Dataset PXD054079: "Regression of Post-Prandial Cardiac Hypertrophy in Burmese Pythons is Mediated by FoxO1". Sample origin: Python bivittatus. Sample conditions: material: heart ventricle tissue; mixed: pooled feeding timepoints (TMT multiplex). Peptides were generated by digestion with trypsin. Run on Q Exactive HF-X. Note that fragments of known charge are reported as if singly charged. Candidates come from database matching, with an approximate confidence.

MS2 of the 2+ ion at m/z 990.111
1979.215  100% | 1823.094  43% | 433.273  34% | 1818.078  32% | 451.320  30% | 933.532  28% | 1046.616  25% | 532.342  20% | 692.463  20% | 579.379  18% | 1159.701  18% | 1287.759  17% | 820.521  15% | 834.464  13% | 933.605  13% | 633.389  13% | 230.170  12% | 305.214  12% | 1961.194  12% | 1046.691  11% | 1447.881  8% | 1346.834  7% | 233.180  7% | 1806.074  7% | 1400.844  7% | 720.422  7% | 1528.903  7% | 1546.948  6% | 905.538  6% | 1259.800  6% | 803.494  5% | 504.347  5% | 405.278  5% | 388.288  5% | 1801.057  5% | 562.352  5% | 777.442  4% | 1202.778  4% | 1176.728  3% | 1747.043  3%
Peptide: (tmtpro)-QVTSGGVLLQLQK(tmtpro)
Probability correct: 99%
PTMs: a TMTpro tag on the N-terminus and a TMTpro tag on K13
Explained intensity: 78%
Backbone bonds with an ion: 12 of 12
Protein match: Complement C1q subcomponent subunit C (C1QC, A0A9F5N0F3)
Protein positions: 200-212
Taxon: Python bivittatus
Residues whose order the peaks leave open: none
Peaks accounted for: {"1979.215": "precursor", "433.273": "b1", "451.320": "y1", "933.532": "b7", "1046.616": "b8", "532.342": "b2", "692.463": "y3", "579.379": "y2", "1159.701": "b9", "1287.759": "b10", "820.521": "y4", "834.464": "b6", "933.605": "y5", "633.389": "b3", "305.214": "cleaved tag", "1046.691": "y6", "1447.881": "y11", "1346.834": "y10", "1400.844": "b11", "720.422": "b4", "1528.903": "b12", "1546.948": "y12", "905.538": "a7", "1259.800": "y9", "803.494": "y4-NH3", "504.347": "a2", "405.278": "a1", "562.352": "y2-NH3", "777.442": "b5", "1202.778": "y8"}